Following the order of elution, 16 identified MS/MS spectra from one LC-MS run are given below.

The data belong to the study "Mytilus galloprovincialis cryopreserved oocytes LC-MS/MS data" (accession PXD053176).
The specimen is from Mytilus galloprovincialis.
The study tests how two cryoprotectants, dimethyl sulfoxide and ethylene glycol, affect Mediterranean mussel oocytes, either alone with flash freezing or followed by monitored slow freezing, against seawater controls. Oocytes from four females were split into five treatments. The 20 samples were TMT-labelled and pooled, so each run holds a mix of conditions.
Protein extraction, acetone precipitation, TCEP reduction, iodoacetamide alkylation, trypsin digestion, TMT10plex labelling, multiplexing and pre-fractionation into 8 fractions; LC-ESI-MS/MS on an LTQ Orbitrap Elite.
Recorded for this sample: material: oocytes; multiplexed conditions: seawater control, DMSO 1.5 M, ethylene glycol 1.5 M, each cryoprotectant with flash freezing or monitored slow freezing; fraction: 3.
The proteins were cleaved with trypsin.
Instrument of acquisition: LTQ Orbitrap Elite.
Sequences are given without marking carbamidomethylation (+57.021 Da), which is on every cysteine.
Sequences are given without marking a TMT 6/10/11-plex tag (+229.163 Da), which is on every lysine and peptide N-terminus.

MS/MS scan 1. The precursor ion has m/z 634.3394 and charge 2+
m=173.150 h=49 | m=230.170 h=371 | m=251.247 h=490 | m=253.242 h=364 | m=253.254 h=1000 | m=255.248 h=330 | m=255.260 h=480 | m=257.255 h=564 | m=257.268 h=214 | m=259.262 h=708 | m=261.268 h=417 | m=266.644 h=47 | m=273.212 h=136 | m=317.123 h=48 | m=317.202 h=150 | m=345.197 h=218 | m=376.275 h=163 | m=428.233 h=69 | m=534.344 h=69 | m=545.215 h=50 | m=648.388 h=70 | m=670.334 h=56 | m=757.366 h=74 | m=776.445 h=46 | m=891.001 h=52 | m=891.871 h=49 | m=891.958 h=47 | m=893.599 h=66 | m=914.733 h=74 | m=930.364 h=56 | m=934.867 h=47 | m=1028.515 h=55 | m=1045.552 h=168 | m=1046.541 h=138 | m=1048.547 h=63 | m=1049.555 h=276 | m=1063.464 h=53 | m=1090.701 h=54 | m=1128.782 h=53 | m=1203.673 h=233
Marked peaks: 230.170 -> intact tag, 345.197 -> b1, 376.275 -> y1, 317.202 -> a1, 757.366 -> b5-CH4SO, 648.388 -> y4, 534.344 -> y3, 428.233 -> b2-CH4SO, 670.334 -> b4-CH4SO, 776.445 -> y5
Candidate sequences:
- DM(+15.99)QNSAK - 90%
Modifications: oxidation on M2; Order taken from the database: S5-A6

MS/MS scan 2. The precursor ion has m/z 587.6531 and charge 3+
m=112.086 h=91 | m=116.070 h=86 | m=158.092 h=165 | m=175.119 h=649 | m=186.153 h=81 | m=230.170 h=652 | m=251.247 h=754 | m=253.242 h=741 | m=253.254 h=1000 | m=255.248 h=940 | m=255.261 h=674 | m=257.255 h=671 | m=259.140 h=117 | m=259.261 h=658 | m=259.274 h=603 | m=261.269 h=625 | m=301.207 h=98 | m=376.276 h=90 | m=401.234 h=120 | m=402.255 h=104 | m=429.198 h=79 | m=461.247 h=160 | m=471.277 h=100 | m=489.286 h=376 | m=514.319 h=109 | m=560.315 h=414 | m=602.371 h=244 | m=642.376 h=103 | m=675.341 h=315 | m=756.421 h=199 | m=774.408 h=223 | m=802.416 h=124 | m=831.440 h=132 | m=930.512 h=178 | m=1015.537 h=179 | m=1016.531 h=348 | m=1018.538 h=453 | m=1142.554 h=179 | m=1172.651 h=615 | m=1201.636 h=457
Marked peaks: 230.170 -> intact tag, 175.119 -> y1, 1201.636 -> b9, 560.315 -> y5, 489.286 -> b3, 675.341 -> y6, 602.371 -> b4, 774.408 -> y7, 1142.554 -> y10-NH3, 930.512 -> y8, 158.092 -> y1-NH3, 461.247 -> y4, 831.440 -> b6, 259.140 -> y2-NH3, 402.255 -> b2, 471.277 -> b3-H2O, 301.207 -> b1, 112.086 -> Imm-R-NH3
Candidate sequences:
- ATSLNDRVDVANTR - 99%
Modifications: only the fixed ones; Order taken from the database: N5-D6, A11-T13

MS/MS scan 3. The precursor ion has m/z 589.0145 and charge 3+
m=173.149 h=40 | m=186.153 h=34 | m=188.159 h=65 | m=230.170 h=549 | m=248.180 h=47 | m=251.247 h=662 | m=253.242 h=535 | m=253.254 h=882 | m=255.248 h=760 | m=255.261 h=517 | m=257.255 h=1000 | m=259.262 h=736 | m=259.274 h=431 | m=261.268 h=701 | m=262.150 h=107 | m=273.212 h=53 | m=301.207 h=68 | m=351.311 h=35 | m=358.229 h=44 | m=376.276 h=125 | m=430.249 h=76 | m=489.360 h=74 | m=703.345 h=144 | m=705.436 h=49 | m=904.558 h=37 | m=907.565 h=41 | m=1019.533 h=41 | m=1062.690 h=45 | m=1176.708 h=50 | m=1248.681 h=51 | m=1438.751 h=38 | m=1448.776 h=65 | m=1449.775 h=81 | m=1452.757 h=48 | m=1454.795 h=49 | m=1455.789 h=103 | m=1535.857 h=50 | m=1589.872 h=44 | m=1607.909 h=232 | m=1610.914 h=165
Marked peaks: 230.170 -> intact tag, 703.345 -> b5, 376.276 -> y1, 430.249 -> b2, 489.360 -> y2, 301.207 -> b1, 273.212 -> a1, 705.436 -> y4, 1062.690 -> y5
Candidate sequences:
- AESADKSELK - 90%
Modifications: only the fixed ones; Order taken from the database: S3-D5, S7-E8

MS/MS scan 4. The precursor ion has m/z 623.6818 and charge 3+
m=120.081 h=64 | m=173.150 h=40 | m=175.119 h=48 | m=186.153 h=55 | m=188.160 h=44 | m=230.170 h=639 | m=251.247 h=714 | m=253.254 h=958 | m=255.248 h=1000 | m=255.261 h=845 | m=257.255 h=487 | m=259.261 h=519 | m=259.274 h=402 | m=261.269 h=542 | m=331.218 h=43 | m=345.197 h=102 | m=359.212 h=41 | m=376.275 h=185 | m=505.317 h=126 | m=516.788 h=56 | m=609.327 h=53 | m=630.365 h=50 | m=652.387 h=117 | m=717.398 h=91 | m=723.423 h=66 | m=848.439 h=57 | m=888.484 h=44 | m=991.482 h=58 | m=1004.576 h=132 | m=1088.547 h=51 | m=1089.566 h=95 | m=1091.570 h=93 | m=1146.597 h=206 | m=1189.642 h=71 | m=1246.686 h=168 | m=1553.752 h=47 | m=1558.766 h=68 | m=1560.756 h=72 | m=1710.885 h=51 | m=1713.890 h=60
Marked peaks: 230.170 -> intact tag, 376.275 -> y1, 505.317 -> y2, 652.387 -> y3, 345.197 -> b1, 723.423 -> y4, 120.081 -> Imm-F, 516.788 -> b5++, 609.327 -> b7++
Candidate sequences:
- DKSNENAFEK - 90%
Modifications: only the fixed ones; Order taken from the database: K2-E5

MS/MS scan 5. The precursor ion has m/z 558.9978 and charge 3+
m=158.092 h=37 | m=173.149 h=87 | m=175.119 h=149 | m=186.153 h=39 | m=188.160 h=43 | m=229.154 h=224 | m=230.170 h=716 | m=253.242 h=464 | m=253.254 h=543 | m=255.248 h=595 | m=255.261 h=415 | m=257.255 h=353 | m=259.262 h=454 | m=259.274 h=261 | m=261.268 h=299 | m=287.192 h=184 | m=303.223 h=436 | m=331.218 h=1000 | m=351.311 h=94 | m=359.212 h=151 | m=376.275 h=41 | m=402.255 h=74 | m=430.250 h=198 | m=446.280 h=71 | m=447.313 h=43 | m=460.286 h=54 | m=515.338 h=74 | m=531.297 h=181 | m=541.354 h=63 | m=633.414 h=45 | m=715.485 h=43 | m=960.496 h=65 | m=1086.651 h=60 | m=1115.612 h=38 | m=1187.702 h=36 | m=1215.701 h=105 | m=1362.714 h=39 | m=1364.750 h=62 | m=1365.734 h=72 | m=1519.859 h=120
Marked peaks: 230.170 -> intact tag, 175.119 -> y1, 1215.701 -> b6, 960.496 -> y8, 1086.651 -> b5, 460.286 -> y4, 715.485 -> b2, 158.092 -> y1-NH3, 1187.702 -> a6
Candidate sequences:
- KQLEEETLAR - 90%
Modifications: only the fixed ones; Order taken from the database: K1-Q2, L3-E5, T7-A9

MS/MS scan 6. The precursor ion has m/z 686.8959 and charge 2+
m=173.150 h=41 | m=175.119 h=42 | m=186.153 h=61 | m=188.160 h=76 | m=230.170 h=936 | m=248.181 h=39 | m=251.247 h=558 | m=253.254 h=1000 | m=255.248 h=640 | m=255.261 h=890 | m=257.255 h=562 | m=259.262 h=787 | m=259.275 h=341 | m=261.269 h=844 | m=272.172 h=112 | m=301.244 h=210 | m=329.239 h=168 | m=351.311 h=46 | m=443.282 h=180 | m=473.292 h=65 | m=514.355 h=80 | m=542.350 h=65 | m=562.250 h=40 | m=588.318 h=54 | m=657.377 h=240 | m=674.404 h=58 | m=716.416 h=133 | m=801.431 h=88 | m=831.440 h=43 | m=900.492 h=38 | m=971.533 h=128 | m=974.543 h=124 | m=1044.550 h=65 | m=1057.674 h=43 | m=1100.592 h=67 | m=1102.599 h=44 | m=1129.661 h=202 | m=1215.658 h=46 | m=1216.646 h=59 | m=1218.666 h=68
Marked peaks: 230.170 -> intact tag, 657.377 -> b4, 301.244 -> a1, 1129.661 -> b6, 443.282 -> b2, 329.239 -> b1, 716.416 -> y4, 514.355 -> a3, 542.350 -> b3, 1044.550 -> y7, 831.440 -> y5
Candidate sequences:
- VNVDKDQP - 90%
Modifications: only the fixed ones; Order taken from the database: K5-D6, Q7-P8

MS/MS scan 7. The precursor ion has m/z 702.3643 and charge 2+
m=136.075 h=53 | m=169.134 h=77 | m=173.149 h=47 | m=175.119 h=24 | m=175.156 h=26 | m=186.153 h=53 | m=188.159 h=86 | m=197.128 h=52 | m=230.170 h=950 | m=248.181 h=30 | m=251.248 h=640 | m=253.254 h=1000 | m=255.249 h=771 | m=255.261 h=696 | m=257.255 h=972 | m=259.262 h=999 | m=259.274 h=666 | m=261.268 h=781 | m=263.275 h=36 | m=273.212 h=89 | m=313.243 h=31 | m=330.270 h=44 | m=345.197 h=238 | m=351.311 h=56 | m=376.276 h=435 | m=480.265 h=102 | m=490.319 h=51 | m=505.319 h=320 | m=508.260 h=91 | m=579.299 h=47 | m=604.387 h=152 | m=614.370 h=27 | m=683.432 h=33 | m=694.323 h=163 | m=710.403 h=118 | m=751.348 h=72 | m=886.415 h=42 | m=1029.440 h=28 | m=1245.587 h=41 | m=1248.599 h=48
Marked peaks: 230.170 -> intact tag, 376.276 -> y1, 345.197 -> b1, 694.323 -> b4, 710.403 -> y4, 480.265 -> a2, 508.260 -> b2, 751.348 -> b5, 136.075 -> Imm-Y, 490.319 -> y2, 579.299 -> b3
Candidate sequences:
- DYADGYNK - 90%
Modifications: only the fixed ones; Order taken from the database: none

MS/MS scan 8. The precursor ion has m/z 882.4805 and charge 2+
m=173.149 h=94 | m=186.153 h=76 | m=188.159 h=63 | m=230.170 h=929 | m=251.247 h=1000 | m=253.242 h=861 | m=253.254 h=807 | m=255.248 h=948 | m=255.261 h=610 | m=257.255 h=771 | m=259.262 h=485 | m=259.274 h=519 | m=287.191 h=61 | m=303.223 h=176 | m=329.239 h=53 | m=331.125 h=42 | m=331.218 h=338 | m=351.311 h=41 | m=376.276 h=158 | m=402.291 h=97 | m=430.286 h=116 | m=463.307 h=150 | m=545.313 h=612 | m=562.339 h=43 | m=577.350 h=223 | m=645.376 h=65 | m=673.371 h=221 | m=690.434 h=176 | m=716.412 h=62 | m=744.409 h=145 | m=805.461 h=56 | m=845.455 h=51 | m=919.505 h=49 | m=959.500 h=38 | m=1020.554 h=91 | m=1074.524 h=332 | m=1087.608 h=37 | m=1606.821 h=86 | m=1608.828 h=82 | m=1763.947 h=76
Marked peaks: 230.170 -> intact tag, 545.313 -> b3, 331.218 -> b1, 1074.524 -> b8, 577.350 -> y3, 673.371 -> b4, 303.223 -> a1, 690.434 -> y4, 376.276 -> y1, 463.307 -> y2, 744.409 -> b5, 430.286 -> b2, 402.291 -> a2, 1020.554 -> y7, 1763.947 -> precursor, 645.376 -> a4, 716.412 -> a5, 805.461 -> y5, 845.455 -> b6, 919.505 -> y6, 331.125 -> int. TND, 959.500 -> b7
Candidate sequences:
- TVDQATNDINSK - 99%
Modifications: only the fixed ones; Order taken from the database: none

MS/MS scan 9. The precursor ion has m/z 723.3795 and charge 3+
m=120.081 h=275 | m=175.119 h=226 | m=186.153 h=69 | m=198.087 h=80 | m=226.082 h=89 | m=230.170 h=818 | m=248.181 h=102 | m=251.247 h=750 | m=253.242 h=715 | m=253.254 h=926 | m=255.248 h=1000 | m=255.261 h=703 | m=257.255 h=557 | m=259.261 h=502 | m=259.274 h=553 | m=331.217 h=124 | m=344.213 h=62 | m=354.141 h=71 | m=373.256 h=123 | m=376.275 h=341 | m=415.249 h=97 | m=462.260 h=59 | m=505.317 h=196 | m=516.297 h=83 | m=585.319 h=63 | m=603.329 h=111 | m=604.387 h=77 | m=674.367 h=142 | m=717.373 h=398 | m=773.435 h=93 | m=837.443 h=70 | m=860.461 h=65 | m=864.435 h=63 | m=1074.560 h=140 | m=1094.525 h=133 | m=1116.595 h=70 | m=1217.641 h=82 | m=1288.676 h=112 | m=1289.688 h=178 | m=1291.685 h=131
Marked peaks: 230.170 -> intact tag, 717.373 -> b5, 376.275 -> y1, 120.081 -> Imm-F, 505.317 -> y2, 1094.525 -> b8, 603.329 -> b4, 415.249 -> b2, 516.297 -> b3, 604.387 -> y3, 864.435 -> b6, 585.319 -> b4-H2O, 344.213 -> b1
Candidate sequences:
- NATSNFTEPTGTNVEK - 99%
Modifications: only the fixed ones; Order taken from the database: T7-E8, P9-N13
Likely also present: TGSAQVSVDVVR (2+, m/z 723.91): 175.119 -> y1, 373.256 -> y3, 674.367 -> b5, 773.435 -> b6, 860.461 -> b7, 1074.560 -> b9, 1116.595 -> y11

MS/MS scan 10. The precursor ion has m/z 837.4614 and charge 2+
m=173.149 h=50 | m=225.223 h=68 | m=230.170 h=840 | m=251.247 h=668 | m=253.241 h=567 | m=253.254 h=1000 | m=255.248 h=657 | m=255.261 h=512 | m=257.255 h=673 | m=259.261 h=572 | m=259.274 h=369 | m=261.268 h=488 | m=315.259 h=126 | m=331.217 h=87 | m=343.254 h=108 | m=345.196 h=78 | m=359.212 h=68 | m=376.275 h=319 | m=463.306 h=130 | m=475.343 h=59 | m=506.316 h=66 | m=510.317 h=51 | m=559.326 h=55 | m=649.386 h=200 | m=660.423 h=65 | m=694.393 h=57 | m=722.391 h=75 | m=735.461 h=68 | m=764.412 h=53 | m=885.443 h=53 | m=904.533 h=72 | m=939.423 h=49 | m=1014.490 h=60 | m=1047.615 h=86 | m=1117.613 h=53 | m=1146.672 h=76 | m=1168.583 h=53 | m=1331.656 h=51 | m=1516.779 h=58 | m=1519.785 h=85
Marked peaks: 230.170 -> intact tag, 376.275 -> y1, 315.259 -> a1, 343.254 -> b1, 722.391 -> b4, 506.316 -> b2, 660.423 -> y4, 1014.490 -> b6, 475.343 -> y2, 694.393 -> a4, 885.443 -> b5, 1331.656 -> y9
Candidate sequences:
- IYSEYEGQVK - 90%
Modifications: only the fixed ones; Order taken from the database: S3-E4, G7-Q8

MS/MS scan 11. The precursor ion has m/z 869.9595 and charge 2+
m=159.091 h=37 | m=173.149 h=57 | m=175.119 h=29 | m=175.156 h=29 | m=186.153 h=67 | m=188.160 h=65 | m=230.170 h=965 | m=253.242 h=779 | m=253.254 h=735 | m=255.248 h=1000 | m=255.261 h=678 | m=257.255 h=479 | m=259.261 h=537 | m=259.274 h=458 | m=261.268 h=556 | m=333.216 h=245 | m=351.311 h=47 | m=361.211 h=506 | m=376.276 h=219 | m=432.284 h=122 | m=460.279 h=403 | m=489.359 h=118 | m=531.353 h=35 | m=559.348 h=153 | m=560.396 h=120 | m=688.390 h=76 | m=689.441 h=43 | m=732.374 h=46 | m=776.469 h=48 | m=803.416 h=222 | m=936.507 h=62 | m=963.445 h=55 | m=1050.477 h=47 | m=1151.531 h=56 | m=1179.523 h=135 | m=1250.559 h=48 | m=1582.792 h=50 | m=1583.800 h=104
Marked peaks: 230.170 -> intact tag, 361.211 -> b1, 460.279 -> b2, 333.216 -> a1, 803.416 -> b5, 376.276 -> y1, 559.348 -> b3, 1179.523 -> b8, 432.284 -> a2, 560.396 -> y3, 489.359 -> y2, 688.390 -> b4, 936.507 -> y6, 1151.531 -> a8, 963.445 -> b6, 1250.559 -> b9, 776.469 -> y5, 1050.477 -> b7, 689.441 -> y4, 531.353 -> a3
Candidate sequences:
- MVVEDCSEALK - 99%
Modifications: only the fixed ones; Order taken from the database: none

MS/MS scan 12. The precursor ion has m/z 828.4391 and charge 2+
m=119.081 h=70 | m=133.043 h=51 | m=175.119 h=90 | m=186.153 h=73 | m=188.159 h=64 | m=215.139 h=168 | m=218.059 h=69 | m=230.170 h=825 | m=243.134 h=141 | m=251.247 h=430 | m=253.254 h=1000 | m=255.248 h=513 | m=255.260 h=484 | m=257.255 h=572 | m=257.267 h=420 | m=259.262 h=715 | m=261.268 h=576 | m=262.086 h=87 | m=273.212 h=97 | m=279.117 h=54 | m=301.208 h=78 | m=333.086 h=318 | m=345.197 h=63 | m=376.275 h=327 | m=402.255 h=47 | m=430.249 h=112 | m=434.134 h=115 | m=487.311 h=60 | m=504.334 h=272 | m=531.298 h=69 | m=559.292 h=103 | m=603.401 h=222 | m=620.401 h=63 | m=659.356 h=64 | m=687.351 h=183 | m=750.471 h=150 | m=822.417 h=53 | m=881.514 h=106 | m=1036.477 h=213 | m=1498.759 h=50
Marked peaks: 230.170 -> intact tag, 376.275 -> y1, 1036.477 -> b7, 687.351 -> b4, 430.249 -> b2, 559.292 -> b3, 273.212 -> a1, 301.208 -> b1, 531.298 -> a3, 659.356 -> a4, 620.401 -> y3, 402.255 -> a2
Candidate sequences:
- AEEQYADLMK - 90%
Modifications: only the fixed ones; Order taken from the database: Y5-D7, L8-M9

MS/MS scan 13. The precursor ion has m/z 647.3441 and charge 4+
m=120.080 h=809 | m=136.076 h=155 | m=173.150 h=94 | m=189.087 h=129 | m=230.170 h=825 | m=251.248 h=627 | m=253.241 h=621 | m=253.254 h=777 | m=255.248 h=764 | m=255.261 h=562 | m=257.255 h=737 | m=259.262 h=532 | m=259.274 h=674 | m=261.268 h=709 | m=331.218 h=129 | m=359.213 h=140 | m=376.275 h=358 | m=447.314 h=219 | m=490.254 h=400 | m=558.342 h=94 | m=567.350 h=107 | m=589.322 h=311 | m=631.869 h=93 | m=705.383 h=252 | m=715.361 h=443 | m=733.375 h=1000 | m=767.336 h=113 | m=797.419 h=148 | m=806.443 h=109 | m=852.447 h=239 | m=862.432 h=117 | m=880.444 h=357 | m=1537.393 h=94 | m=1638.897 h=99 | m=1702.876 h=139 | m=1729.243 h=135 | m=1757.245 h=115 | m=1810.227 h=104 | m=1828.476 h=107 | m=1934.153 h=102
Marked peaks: 733.375 -> b5, 230.170 -> intact tag, 120.080 -> Imm-F, 715.361 -> b5-H2O, 490.254 -> b2, 376.275 -> y1, 880.444 -> b6, 589.322 -> b3, 705.383 -> a5, 852.447 -> a6, 447.314 -> y2, 797.419 -> y10++, 359.213 -> b1, 331.218 -> a1, 862.432 -> b6-H2O, 567.350 -> y6++, 558.342 -> y3-H2O, 631.869 -> y7++
Candidate sequences:
- EMVGSFLSEDEAKEEAK - 99%
Modifications: only the fixed ones; Order taken from the database: G4-S5, S8-D10, A12-E15

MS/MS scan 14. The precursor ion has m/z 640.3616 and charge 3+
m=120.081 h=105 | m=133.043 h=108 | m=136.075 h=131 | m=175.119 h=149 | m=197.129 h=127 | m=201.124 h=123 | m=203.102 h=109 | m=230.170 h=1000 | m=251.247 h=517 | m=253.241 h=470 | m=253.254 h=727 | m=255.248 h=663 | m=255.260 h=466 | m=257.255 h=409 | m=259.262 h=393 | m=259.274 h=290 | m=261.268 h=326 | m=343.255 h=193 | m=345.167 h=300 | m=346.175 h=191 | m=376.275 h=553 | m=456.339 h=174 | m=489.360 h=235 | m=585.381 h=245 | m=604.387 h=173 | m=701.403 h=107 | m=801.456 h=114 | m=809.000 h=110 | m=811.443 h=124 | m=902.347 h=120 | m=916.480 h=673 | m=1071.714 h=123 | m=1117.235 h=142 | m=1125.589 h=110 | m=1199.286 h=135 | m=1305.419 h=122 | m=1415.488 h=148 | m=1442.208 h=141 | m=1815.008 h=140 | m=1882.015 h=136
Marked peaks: 230.170 -> intact tag, 916.480 -> b6, 376.275 -> y1, 585.381 -> b3, 489.360 -> y2, 343.255 -> b1, 456.339 -> b2, 604.387 -> y3, 801.456 -> b5
Candidate sequences:
- LIEESDINTADIK - 99%
Modifications: only the fixed ones; Order taken from the database: E4-S5, I7-A10

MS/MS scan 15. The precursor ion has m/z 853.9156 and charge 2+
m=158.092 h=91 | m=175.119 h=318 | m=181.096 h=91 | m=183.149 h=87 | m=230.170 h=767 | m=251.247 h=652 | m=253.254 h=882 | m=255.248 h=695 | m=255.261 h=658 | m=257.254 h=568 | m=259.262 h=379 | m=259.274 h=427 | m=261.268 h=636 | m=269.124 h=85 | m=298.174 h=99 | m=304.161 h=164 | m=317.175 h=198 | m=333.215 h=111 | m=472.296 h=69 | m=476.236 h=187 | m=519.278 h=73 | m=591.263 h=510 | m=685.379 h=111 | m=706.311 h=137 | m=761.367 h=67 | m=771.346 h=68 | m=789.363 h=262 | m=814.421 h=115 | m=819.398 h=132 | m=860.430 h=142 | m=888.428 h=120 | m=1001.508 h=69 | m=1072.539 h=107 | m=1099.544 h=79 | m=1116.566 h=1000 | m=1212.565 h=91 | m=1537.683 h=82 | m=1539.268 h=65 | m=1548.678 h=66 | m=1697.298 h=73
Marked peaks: 1116.566 -> y9, 230.170 -> intact tag, 591.263 -> b3, 175.119 -> y1, 789.363 -> b5, 476.236 -> b2, 304.161 -> y2, 860.430 -> a6, 706.311 -> y5, 819.398 -> y6, 888.428 -> b6, 333.215 -> a1, 298.174 -> int. PTV, 158.092 -> y1-NH3, 1099.544 -> y9-NH3, 1001.508 -> b7, 771.346 -> b5-H2O, 761.367 -> a5
Candidate sequences:
- MDDPTVLWSEER - 99%
Modifications: only the fixed ones; Order taken from the database: M1-D2, P4-T5, W8-E10

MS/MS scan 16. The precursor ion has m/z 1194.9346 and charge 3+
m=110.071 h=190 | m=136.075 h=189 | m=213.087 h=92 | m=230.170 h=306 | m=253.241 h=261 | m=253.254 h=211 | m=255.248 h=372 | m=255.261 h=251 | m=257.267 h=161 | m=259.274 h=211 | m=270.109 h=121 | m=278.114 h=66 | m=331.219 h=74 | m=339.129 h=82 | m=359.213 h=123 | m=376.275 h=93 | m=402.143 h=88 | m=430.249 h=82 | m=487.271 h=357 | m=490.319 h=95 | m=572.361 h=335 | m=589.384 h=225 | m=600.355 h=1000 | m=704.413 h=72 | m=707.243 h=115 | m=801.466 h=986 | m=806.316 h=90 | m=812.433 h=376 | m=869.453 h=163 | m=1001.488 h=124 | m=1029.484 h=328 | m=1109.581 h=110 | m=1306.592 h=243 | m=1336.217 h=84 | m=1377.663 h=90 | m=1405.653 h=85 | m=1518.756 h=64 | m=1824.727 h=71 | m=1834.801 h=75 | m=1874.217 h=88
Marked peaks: 600.355 -> b4, 801.466 -> y5, 812.433 -> b6, 487.271 -> b3, 572.361 -> y3-NH3, 1029.484 -> b8, 230.170 -> intact tag, 1306.592 -> b10, 589.384 -> y3, 110.071 -> Imm-H, 136.075 -> Imm-Y, 869.453 -> b7, 1001.488 -> a8, 359.213 -> b1, 270.109 -> int. PDG, 707.243 -> int. PDGCYN, 1109.581 -> y8, 490.319 -> y2, 376.275 -> y1, 213.087 -> int. PD, 1377.663 -> y24-NH3++, 1405.653 -> b11, 430.249 -> b2, 331.219 -> a1, 704.413 -> y4, 278.114 -> int. YN, 1518.756 -> b12
Candidate sequences:
- EAGLPDGCYNVIQGEGETGALLGNHPDVNK - 99%
Modifications: only the fixed ones; Order taken from the database: P5-D6, Y9-N10, Q13-L22, G23-H25